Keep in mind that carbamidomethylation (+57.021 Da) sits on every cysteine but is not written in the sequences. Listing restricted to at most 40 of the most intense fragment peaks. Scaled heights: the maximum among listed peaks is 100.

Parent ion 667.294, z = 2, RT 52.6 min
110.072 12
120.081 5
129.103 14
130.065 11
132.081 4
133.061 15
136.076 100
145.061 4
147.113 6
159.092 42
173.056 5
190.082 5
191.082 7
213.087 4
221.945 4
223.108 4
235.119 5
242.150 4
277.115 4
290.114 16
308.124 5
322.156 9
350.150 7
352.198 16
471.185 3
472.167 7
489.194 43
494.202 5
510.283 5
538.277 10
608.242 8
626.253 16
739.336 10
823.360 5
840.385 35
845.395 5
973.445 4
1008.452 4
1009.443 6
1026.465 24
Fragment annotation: y1 at 133.06 | y2 at 190.08 | y3 at 277.12 | y5 at 489.19 | y6 at 626.25 | y7 at 739.34 | y8 at 840.39 | y9 at 1026.47 | b2 at 145.06 | b3 at 308.12 | b4 at 494.20 | b7 at 845.40 | y2-NH3 at 173.06 | y5-H2O at 471.19 | y5-NH3 at 472.17 | y6-H2O at 608.24 | y8-NH3 at 823.36 | y9-H2O at 1008.45 | y9-NH3 at 1009.44 | b3-H2O at 290.11 | int(PD) at 213.09 | int(HP) at 235.12 | int(YW-CO) at 322.16 | int(YW) at 350.15 | int(TLH) at 352.20 | int(WTLH) at 538.28 | Imm-H at 110.07 | Imm-Y at 136.08 | Imm-W at 159.09
Call: GSYWTLHPDSGN
Confidence: almost certain, 99%
Protein match: Hepatocyte nuclear factor 3-alpha (FOXA1, P55317) | Taxon: Homo sapiens | Neutral mass: 1332.573 Da | Order not fixed by the main ion series: G1-S2, P8-D9

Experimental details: The specimen is from Homo sapiens. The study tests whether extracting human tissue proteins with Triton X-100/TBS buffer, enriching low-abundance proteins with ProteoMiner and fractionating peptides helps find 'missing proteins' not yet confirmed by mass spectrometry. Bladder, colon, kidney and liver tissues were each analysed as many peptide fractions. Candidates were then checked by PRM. Experimental condition: material: bladder tissue; method: LC-MS/MS, Q Exactive HF. Fragmentation mode: HCD.